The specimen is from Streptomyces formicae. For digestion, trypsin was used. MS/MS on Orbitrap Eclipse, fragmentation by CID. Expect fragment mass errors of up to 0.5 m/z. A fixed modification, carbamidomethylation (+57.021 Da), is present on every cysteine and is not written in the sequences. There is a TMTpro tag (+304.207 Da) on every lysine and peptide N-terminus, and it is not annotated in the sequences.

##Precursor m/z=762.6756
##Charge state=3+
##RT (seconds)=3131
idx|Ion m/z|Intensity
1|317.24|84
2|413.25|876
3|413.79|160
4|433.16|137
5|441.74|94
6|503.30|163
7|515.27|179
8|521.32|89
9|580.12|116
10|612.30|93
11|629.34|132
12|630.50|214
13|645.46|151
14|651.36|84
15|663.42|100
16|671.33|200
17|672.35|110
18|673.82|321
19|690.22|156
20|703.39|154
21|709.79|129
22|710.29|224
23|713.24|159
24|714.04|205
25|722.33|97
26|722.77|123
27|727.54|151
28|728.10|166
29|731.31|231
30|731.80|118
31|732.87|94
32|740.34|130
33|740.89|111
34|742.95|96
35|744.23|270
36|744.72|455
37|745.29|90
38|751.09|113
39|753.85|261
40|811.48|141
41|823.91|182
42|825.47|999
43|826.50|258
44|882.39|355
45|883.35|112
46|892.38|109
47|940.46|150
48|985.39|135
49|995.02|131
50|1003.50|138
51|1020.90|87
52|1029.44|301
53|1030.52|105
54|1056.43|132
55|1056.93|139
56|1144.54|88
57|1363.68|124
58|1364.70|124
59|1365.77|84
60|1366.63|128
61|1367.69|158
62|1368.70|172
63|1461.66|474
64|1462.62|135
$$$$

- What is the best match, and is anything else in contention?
  TM[Oxidation]EEAFDDSDPGPAGEAAR
Confidence: 0.99

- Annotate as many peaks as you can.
  317.24	y3
413.25	y9^2
503.30	y5
629.34	y13^2
671.33	y7
672.35	y7+i
673.82	b9^2
710.29	y8-18
722.33	b10-18^2
731.31	b10^2
811.48	b4
825.47	y9
826.50	y9+i
882.39	b5
883.35	b5+i
892.38	b14^2
940.46	y10
985.39	b16^2
1020.90	b17^2
1029.44	b6
1030.52	b6+i
1056.93	b18^2
1144.54	b7
1461.66	b10
1462.62	b10+i

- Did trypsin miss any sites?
  None.

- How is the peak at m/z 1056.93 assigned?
  The ion b18^2 accounts for m/z 1056.93: the first 18 residues (TMEEAFDDSDPGPAGEAA), charge 2+.

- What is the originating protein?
  Putative cytochrome P450 hydroxylase (KY5_0292c, A0A291Q0P5), residues 182 to 200.